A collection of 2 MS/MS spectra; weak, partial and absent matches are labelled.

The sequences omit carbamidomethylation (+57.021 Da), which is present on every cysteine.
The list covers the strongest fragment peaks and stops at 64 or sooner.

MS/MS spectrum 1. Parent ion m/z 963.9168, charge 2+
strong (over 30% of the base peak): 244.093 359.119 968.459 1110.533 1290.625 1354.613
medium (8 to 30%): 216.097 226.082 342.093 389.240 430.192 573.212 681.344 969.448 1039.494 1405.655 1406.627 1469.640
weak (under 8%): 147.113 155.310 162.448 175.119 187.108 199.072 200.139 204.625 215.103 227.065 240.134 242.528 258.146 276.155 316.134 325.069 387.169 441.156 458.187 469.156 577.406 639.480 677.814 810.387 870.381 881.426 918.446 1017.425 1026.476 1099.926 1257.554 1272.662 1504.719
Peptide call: NEDVDPM(+15.99)AASAEYELEK
Est. probability: 0.99
Modifications: oxidation on M7 | Protein: Neurabin-2 (Ppp1r9b, Q6R891) | Order taken from the database: N1-E2, Y13-E14
Annotation: 147.113 -> y1, 187.108 -> int(DV-28), 215.103 -> int(DV), 216.097 -> a2, 226.082 -> b2-18, 227.065 -> b2-17, 244.093 -> b2, 258.146 -> y2-18, 276.155 -> y2, 316.134 -> int(PM(+15.99)A), 342.093 -> b3-17, 359.119 -> b3, 387.169 -> int(PM(+15.99)AA), 389.240 -> y3, 430.192 -> a4, 441.156 -> b4-17, 458.187 -> b4, 573.212 -> b5, 677.814 -> y12^2, 681.344 -> y5, 810.387 -> y6, 881.426 -> y7, 968.459 -> y8, 1039.494 -> y9, 1110.533 -> y10, 1257.554 -> y11, 1290.625 -> y12-64, 1354.613 -> y12, 1405.655 -> y13-64, 1469.640 -> y13, 1504.719 -> y14-64

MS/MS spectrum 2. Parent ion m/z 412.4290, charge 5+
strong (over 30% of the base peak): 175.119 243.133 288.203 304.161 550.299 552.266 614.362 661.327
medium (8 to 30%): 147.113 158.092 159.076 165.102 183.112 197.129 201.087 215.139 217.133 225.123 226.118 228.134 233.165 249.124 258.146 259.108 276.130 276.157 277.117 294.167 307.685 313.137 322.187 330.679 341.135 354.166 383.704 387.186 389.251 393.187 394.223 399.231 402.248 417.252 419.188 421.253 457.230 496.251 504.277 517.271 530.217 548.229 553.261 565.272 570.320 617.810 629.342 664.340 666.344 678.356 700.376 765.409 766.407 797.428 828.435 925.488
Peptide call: unidentified

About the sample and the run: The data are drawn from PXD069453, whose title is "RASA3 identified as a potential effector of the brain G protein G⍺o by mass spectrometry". Sample from Mus musculus. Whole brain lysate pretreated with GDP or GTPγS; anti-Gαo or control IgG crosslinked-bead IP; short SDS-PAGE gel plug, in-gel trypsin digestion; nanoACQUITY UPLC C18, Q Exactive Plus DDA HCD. Digestion enzyme: trypsin. Spectra were recorded on Q Exactive Plus using HCD fragmentation.